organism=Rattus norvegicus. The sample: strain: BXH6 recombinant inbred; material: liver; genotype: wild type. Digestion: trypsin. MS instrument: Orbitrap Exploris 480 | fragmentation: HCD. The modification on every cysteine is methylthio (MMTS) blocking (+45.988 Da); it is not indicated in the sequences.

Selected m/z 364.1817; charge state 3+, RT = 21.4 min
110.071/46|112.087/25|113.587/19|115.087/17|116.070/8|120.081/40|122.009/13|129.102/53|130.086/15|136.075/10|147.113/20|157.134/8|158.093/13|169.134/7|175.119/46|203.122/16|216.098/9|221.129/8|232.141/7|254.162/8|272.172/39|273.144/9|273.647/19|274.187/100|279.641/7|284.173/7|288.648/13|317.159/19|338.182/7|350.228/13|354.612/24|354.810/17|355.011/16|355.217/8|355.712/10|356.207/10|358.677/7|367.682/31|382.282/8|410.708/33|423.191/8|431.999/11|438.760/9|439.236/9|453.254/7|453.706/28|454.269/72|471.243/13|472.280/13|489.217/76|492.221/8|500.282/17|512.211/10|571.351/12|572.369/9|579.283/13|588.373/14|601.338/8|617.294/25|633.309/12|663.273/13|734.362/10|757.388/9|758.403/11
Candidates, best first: {"NEITGHTYR": "very high"}
Mods: none | Monoisotopic mass: 1089.5203 Da | Matched intensity: 21% | Cleavages seen: 5 of 8 | Residues the ladder does not order: N1-I3, H6-T7
Fragment matches:
110.071/46 [Imm-H]|112.087/25 [Imm-R-NH3]|113.587/19 [?]|115.087/17 [?]|116.070/8 [?]|120.081/40 [?]|122.009/13 [?]|129.102/53 [?]|130.086/15 [?]|136.075/10 [Imm-Y]|147.113/20 [?]|157.134/8 [?]|158.093/13 [y1-NH3]|169.134/7 [?]|175.119/46 [y1]|203.122/16 [?]|216.098/9 [a2]|221.129/8 [?]|232.141/7 [?]|254.162/8 [?]|272.172/39 [?]|273.144/9 [?]|273.647/19 [?]|274.187/100 [?]|279.641/7 [y4-H2O++]|284.173/7 [?]|288.648/13 [y4++]|317.159/19 [y5++]|338.182/7 [y2]|350.228/13 [?]|354.612/24 [?]|354.810/17 [?]|355.011/16 [?]|355.217/8 [?]|355.712/10 [?]|356.207/10 [?]|358.677/7 [y6-H2O++]|367.682/31 [y6++]|382.282/8 [?]|410.708/33 [?]|423.191/8 [?]|431.999/11 [?]|438.760/9 [?]|439.236/9 [?]|453.254/7 [?]|453.706/28 [?]|454.269/72 [?]|471.243/13 [?]|472.280/13 [?]|489.217/76 [?]|492.221/8 [?]|500.282/17 [?]|512.211/10 [?]|571.351/12 [?]|572.369/9 [?]|579.283/13 [?]|588.373/14 [?]|601.338/8 [?]|617.294/25 [?]|633.309/12 [y5]|663.273/13 [?]|734.362/10 [y6]|757.388/9 [?]|758.403/11 [?]